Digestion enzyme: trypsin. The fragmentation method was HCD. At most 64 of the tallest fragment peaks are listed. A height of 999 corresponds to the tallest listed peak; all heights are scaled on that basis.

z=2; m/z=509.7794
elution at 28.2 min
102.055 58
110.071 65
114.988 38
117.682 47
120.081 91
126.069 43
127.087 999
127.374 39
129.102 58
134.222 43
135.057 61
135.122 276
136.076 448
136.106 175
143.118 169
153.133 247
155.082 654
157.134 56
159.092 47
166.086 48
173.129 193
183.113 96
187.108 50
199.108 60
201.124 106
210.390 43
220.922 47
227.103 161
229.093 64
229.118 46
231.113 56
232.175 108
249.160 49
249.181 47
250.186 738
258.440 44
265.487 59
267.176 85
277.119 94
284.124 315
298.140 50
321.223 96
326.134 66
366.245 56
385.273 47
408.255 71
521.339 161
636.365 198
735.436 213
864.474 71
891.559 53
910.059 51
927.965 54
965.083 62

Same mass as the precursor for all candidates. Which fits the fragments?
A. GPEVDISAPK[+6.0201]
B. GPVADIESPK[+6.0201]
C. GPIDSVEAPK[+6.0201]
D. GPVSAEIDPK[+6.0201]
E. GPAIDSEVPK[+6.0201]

The answer is GPEVDISAPK[+6.0201], option A. b and y ions matched in the spectrum: 10 for A, 4 for B, 6 for C, 4 for D and 4 for E.

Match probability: 99%
Peak assignments:
m/z 153.133: y1
m/z 250.186: y2
m/z 321.223: y3
m/z 408.255: y4
m/z 521.339: y5
m/z 636.365: y6
m/z 735.436: y7
m/z 864.474: y8
m/z 155.082: b2
m/z 284.124: b3
m/z 135.122: y1-H2O
m/z 136.106: y1-NH3
m/z 232.175: y2-H2O
m/z 127.087: a2
m/z 173.129: int(IS-CO)
m/z 183.113: int(IS-H2O)
m/z 199.108: int(PE-CO)
m/z 201.124: int(IS)
m/z 227.103: int(PE)
m/z 229.118: int(EV)
m/z 102.055: imm(E)